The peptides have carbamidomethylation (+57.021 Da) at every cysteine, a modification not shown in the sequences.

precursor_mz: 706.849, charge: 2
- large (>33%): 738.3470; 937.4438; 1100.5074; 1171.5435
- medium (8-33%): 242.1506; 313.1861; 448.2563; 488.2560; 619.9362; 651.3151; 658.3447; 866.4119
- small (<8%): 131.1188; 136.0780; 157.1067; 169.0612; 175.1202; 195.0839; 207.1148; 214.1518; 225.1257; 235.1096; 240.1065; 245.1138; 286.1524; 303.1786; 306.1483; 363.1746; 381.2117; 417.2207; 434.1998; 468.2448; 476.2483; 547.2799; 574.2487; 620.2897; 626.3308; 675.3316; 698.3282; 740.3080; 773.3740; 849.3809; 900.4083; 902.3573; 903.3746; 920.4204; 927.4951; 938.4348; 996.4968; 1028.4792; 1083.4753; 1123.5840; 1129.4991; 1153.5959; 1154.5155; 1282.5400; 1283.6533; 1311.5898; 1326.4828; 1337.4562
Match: LQAYAQSYANQR - 99%
Matched intensity: 77% | Backbone bonds with an ion: 10 of 11 | Observed mass: 1411.683 Da | Order taken from the database: L1-Q2
Assignments: 1171.54 y10+, 1100.51 y9+, 937.44 y8+, 738.35 y6+, 866.41 y7+, 242.15 b2+, 313.19 b3+, 651.32 y5+, 488.26 y4+, 448.26 a4+, 849.38 y7-NH3+, 417.22 y3+, 547.28 b5+, 434.20 QAYA internal, 698.33 precursor-NH3++, 225.13 b2-NH3+, 303.18 y2+, 1154.52 y10-NH3+, 136.08 imm. Y, 175.12 y1+, 286.15 y2-NH3+, 920.42 y8-NH3+, 476.25 b4+, 157.11 y1-H2O+, 1083.48 y9-NH3+, 214.15 a2+, 996.50 b9+

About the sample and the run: Embryos from imbibed half-grains were extracted in 8 M urea, digested with Lys-C and trypsin, and SDB-XC desalted. Phosphopeptides were enriched by HAMMOC titania tips and analysed by LC-MS/MS on a TripleTOF 5600. The sample: organism: Hordeum vulgare; strain: Golden Promise; material: embryo; extract: phosphopeptide enrichment (HAMMOC, titania). Enzyme used for proteolysis: trypsin. Measured on TripleTOF 5600.